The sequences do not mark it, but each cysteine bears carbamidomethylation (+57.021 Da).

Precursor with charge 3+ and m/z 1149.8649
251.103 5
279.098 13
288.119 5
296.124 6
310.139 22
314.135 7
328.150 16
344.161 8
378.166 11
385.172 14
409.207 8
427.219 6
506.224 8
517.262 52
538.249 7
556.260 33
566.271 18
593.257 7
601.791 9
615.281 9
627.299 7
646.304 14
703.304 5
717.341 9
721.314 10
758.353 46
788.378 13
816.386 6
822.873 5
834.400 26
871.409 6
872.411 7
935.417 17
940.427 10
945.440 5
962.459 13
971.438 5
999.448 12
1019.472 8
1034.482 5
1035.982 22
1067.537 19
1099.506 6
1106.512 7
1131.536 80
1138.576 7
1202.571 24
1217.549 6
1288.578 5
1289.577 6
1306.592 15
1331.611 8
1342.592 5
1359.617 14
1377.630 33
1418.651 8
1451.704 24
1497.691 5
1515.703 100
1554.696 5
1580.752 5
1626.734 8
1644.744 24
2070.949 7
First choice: DYVQSQLQGSEAAPETVEPSEAPVM[Oxidation]AAEPTGDK - 0.99
Calculated mass: 3446.5671 Da; Backbone bonds with an ion: 24 of 32; Species: Mus musculus; Neutral mass: 3446.573 Da
Fragment assignments:
251.103: a2
279.098: b2
288.119: internal-SEA
296.124: internal-EPS-18
310.139: internal-PET-18
314.135: internal-EPS
328.150: internal-PET
378.166: b3
385.172: internal-PSEA
427.219: internal-PETV
506.224: b4
517.262: y5
556.260: internal-PETVE
566.271: y11^2
593.257: b5
601.791: y12^2
615.281: internal-PVM[Oxidation]AAE
646.304: y6
703.304: b6-18
717.341: y7
721.314: b6
758.353: y15^2
788.378: y8
816.386: b7-18
822.873: y16^2
834.400: b7
872.411: y17^2
935.417: y9
945.440: b8-17
962.459: b8
1019.472: b9
1034.482: y10
1035.982: y20^2
1067.537: y11-64
1106.512: b10
1131.536: y11
1138.576: y12-64
1202.571: y12
1217.549: b11-18
1288.578: b12-18
1289.577: b12-18 iso1
1306.592: b12
1331.611: y13
1359.617: b13-18
1377.630: b13
1418.651: y14
1451.704: y15-64
1497.691: y15-18
1515.703: y15
1580.752: y16-64
1626.734: y16-18
1644.744: y16
2070.949: y20

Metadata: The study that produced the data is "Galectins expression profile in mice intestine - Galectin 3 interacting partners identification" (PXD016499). The sample was prepared from Mus musculus. Conditions of this sample: strain: C57BL/6; material: jejunum enterocytes. Peptides were generated by digestion with trypsin. Acquired with HCD fragmentation.